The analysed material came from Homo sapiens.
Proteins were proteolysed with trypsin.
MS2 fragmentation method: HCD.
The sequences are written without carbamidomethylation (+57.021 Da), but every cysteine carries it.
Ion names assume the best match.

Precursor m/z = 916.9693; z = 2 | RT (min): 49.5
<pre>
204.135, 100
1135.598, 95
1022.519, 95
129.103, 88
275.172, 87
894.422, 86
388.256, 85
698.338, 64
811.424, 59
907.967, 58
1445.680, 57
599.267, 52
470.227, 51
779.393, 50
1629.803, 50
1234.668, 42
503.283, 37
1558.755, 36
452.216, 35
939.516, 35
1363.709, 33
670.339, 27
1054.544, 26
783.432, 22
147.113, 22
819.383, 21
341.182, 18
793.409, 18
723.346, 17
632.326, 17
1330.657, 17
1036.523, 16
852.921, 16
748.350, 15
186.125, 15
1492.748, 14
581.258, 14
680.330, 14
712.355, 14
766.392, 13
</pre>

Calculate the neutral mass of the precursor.
1831.924 Da, where the mass equals 2 times (m/z − 1.00728).

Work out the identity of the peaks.
  147.113 y1 +K
  204.135 y2 +G
  275.172 y3 +A
  388.256 y4 +L
  503.283 y5 +D
  632.326 y6 +E
  779.393 y7 +F
  894.422 y8 +D
  1022.519 y9 +K
  1135.598 y10 +L
  1234.668 y11 +V
  1363.709 y12 +E
  1492.748 y13 +E
  341.182 b3 +[-17.0265]-QTK
  470.227 b4 +E
  599.267 b5 +E
  698.338 b6 +V
  811.424 b7 +L
  939.516 b8 +K
  1054.544 b9 +D
  1330.657 b11 +FE
  1445.680 b12 +D
  723.346 b12²⁺
  1558.755 b13 +L
  1629.803 b14 +A
  129.103 y1-H2O
  186.125 y2-H2O
  452.216 b4-H2O
  581.258 b5-H2O
  680.330 b6-H2O
  793.409 b7-H2O
  1036.523 b9-H2O
  670.339 a6
  907.967 prec-H2O²⁺

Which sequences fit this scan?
{"[-17.0265]-QTKEEVLKDFEDLAGK": "confident, 99%"}

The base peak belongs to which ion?
m/z 204.135 corresponds to y2, i.e. the last 2 residues (GK), charge 1+.